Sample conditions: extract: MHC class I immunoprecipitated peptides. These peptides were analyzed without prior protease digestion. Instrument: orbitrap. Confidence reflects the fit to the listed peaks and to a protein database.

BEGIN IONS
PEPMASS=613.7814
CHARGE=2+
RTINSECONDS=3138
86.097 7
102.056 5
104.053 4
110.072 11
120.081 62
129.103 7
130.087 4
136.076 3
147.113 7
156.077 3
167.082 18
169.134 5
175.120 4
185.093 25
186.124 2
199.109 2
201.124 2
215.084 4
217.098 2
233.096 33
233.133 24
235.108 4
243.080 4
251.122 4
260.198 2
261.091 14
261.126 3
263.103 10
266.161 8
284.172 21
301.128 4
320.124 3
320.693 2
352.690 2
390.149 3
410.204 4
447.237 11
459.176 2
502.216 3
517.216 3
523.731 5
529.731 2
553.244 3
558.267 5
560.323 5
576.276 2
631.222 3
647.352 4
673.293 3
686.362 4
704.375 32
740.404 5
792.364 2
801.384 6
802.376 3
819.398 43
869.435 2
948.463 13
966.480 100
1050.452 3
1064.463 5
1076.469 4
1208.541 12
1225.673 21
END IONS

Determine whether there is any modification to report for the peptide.
Negative.

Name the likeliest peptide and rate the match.
EMFDGSLYHK (0.99)

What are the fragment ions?
86.10 = immonium L/I; 102.06 = a1; 104.05 = immonium M; 110.07 = immonium H; 120.08 = immonium F; 129.10 = y1-H2O; 130.09 = y1-NH3; 136.08 = immonium Y; 147.11 = y1; 201.12 = internal SL; 233.10 = a2; 235.11 = internal FD-CO; 243.08 = b2-H2O; 261.09 = b2; 263.10 = internal FD; 266.16 = y2-H2O; 284.17 = y2; 301.13 = internal YH; 320.12 = internal FDG; 352.69 = y6++; 390.15 = b3-H2O; 410.20 = y7++; 447.24 = y3; 560.32 = y4; 647.35 = y5; 686.36 = y6-H2O; 704.38 = y6; 801.38 = y7-H2O; 802.38 = y7-NH3; 819.40 = y7; 948.46 = y8-H2O

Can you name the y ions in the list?
y1, y2, y3, y4, y5, y6 and y7.

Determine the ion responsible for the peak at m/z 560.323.
m/z: 560.323 | Ion: y4 | Description: the last 4 residues (LYHK), charge 1+